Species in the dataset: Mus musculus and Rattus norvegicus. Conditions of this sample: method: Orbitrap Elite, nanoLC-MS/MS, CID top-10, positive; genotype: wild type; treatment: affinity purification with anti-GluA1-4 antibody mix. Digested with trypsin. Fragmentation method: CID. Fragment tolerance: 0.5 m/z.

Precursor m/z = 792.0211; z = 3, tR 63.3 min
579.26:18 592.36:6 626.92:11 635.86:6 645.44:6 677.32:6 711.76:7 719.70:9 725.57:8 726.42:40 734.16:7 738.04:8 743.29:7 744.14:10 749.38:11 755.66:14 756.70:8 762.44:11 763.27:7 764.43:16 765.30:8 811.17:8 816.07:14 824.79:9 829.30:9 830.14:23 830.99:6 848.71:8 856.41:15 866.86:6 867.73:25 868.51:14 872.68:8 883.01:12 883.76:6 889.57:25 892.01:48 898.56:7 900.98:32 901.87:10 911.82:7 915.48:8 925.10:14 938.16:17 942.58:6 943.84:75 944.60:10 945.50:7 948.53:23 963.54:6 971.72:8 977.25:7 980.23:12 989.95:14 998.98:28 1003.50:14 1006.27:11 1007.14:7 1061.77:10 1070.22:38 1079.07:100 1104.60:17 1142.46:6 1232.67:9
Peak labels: 579.26 -> y5, 592.36 -> b5, 626.92 -> b12-H2O++ or y17-H2O+++, 635.86 -> b12++, 677.32 -> b13-H2O++, 726.42 -> y6, 743.29 -> b14++, 824.79 -> b15++, 856.41 -> y15++, 889.57 -> y7 or b16-H2O++, 892.01 -> y16++, 898.56 -> b16++, 915.48 -> b8, 948.53 -> y17++, 998.98 -> y18++, 1003.50 -> y8, 1070.22 -> y19-H2O++, 1079.07 -> y19++, 1104.60 -> y9, 1142.46 -> b10, 1232.67 -> y11
Plausible peptides:
1. GC[+57.0215]C[+57.0215]TIADHINGATNYFFSPTK	99%
Modifications: carbamidomethylation on C2 and carbamidomethylation on C3
Monoisotopic mass: 2373.0518 Da
Matched intensity: 46%
Bond coverage: 12 of 20
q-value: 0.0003
Source protein: Nucleotidyltransferase MB21D2 (Mb21d2, Q8C525)
Residues: 100-120
Measured neutral mass: 2373.041 Da
Residues whose order the peaks leave open: G1-C2, D7-H8, I9-N10, G11-A12, F17-K21